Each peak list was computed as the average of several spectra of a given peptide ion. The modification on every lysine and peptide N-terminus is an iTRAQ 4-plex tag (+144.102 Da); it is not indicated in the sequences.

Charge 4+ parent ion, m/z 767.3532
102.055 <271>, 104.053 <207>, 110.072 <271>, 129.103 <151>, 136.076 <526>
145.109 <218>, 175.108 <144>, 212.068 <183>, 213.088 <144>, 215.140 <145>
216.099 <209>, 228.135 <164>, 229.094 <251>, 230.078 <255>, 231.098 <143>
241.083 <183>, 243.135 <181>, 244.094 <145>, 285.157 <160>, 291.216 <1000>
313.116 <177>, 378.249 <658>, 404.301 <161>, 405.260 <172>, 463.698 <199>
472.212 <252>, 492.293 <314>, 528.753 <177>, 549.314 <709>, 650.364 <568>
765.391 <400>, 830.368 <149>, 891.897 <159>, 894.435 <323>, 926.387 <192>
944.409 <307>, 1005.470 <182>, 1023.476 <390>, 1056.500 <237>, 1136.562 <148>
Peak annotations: y1 +K (291.216), y2 +S (378.249), y3 +N (492.293), y4 +G (549.314), y5 +T (650.364), y6 +D (765.391), y7 +E (894.435), y8 +E (1023.476), y9 +I (1136.562), b8 (1056.500), y8-H2O (1005.470), b7-NH3 (926.387), int(TE-H2O) (213.088), int(EL-CO) (215.140), int(NT) (216.099), int(NI) (228.135), int(NN) (229.094), int(DN) (230.078), int(TE) (231.098), int(EL) (243.135), int(LNG) (285.157), Imm-E (102.055), Imm-M (104.053), whole tag (145.109)
ID: NNNNNNNIDNTELNGMIEEDTGNSK
Confidence in the match: 0.90
Mods: only the fixed ones
Elemental formula: C115[13C]6H196N38[15N]2O51S
Monoisotopic mass: 3065.3836 Da
Explained intensity: 69%
Stretches of unproven order: N1-I8, D9-M16

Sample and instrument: Source organism: Plasmodium falciparum. The method of fragmentation was HCD.